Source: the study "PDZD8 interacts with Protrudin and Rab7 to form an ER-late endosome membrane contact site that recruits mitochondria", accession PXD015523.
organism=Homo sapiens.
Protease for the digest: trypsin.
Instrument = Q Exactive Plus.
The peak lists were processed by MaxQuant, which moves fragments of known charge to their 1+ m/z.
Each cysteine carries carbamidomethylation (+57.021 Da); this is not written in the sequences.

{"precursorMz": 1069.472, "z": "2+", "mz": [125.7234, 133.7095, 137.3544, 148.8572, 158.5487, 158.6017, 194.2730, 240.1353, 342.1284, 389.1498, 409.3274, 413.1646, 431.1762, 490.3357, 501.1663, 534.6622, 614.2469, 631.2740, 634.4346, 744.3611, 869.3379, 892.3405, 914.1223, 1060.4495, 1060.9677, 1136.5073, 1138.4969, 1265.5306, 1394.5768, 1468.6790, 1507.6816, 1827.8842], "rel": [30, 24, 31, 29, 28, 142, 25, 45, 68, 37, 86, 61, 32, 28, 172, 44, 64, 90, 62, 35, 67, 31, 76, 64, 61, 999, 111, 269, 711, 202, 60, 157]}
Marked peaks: 869.3379 y6 | 1136.5073 y9 +PGL | 1265.5306 y10 +E | 1394.5768 y11 +E | 1507.6816 y12 +I | 389.1498 b3 +QME | 631.2740 b5 +EL | 744.3611 b6 +I | 501.1663 b4-NH3 | 614.2469 b5-NH3 | 1138.4969 b10-H2O | 1060.4495 precursor-H2O^2 | 1060.9677 precursor-NH3^2 | 413.1646 int. EEPG
Call: QMEELIEEPGLTCCICR (0.90)
Molecular formula: C86H144N24O31S4; Cleavages seen: 6 of 16; Source protein: E3 ubiquitin-protein ligase UBR4 (UBR4, Q5T4S7); Position in protein: 4826-4842; Order not shown by the fragments: Q1-E3, E4-L5, P9-L11, T12-R17